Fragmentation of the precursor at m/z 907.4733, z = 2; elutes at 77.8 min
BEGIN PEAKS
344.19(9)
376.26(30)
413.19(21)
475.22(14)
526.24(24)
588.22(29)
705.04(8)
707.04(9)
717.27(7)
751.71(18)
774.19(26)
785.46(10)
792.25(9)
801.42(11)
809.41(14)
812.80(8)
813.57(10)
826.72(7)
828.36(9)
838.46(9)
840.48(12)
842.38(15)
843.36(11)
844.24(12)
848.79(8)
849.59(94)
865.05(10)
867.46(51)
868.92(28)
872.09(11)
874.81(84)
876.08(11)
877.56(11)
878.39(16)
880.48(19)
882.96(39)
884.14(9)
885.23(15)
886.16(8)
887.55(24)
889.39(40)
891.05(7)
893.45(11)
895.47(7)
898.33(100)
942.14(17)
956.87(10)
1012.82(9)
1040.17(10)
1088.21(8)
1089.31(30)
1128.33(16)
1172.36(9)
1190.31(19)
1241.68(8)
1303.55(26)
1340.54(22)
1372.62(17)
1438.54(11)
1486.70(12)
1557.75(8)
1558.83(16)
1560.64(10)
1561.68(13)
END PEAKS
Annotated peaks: 376.26 is y1 | 475.22 is y2 | 588.22 is y3 | 717.27 is y4 | 774.19 is y5 | 1089.31 is y8 | 1190.31 is y9 | 1303.55 is y10 | 344.19 is b1 | 1040.17 is b7 | 1438.54 is b11 | 885.23 is y6-H2O | 1172.36 is y9-H2O | 1372.62 is y11-H3PO4 | 413.19 is b2-H3PO4 | 526.24 is b3-H3PO4 | 707.04 is b4-H2O | 942.14 is b7-H3PO4 | 1128.33 is b9-H3PO4 | 1340.54 is b11-H3PO4 | 898.33 is precursor-H2O²⁺ | 886.16 is y6-H2O+i
ID: [TMT6plex]-NS[Phospho]LTGEEGELVK[TMT6plex]
Reliability: 98%
Modified residues: a TMT 6/10/11-plex tag on the N-terminus, phosphorylation on S2 and a TMT 6/10/11-plex tag on K12
Precursor error: +2.4 ppm
Share of listed intensity explained: 39%
Bond coverage: 9 of 11
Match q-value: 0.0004
Protein: Sphingosine-1-phosphate phosphatase 1 (Sgpp1, Q9JI99)
Position in protein: 100-111
Measured neutral mass: 1812.932 Da
Residues whose order the peaks leave open: G5-E7

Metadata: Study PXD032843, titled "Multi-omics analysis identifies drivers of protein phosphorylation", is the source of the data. Source organism: Mus musculus. Sample details: strain: Collaborative Cross strains (mixed in multiplex); material: liver; treatment: fasted 6 hours; extract: Fe-NTA phosphopeptide enrichment; multiplexed samples: male and female mice of 58 Collaborative Cross strains plus pooled reference. Digestion enzyme: trypsin. These are CID spectra. The fragment scans are low resolution (about ±0.5 m/z).